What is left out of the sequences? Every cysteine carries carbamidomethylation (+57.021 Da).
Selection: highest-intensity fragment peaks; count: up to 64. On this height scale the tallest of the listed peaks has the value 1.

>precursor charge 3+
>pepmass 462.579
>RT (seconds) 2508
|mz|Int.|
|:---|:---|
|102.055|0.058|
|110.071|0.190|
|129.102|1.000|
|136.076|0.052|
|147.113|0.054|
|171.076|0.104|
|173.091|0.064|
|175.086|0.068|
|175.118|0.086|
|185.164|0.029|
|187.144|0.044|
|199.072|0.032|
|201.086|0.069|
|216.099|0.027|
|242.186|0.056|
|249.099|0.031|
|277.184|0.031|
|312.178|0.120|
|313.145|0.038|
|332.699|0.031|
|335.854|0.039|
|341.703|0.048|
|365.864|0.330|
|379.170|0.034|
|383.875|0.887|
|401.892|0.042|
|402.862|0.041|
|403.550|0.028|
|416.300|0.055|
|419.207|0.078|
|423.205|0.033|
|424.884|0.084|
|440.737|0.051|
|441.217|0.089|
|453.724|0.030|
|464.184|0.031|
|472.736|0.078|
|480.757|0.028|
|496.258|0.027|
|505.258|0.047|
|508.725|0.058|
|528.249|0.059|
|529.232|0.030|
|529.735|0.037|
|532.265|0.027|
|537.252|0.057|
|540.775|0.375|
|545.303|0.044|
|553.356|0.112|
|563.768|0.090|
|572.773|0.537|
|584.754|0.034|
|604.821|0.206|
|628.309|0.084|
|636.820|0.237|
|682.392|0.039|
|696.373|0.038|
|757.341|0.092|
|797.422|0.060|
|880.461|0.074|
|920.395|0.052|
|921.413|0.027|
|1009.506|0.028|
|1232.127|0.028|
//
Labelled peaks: y1 147.113, y3 416.300, y4 553.356, y4^2 277.184, y5 682.392, y5^2 341.703, y6 797.422, y7^2 472.736, y8^2 537.252, y9^2 572.773, y10^2 636.820, y10^3 424.884, b2 242.186, b9^2 563.768, y1-H2O 129.102, y5-H2O^2 332.699, y7-CH4SO 880.461, y7-CH4SO^2 440.737, y8-CH4SO 1009.506, y8-CH4SO^2 505.258, y8-H2O^2 528.249, y9-CH4SO^2 540.775, y10-CH4SO^2 604.821, y10-NH3^2 628.309, immonium E 102.055, immonium H 110.071
Rank 1: LKAEM[Oxidation]DEHRLK (prob. 99%)
Share of listed intensity explained: 56%; Cleavages seen: 10 of 10; From protein: Serine/threonine-protein kinase TAO3 (TAOK3, Q9H2K8); Protein positions: 482-492; Observed mass: 1384.715 Da; Order not shown by the fragments: none

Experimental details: The sample was prepared from Homo sapiens. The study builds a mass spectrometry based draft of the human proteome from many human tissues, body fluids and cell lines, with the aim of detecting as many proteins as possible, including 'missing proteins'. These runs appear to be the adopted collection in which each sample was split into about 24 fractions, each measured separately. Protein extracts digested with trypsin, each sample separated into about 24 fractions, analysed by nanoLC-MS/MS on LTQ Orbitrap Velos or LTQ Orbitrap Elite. The protease here was trypsin. The experiment used HCD for fragmentation.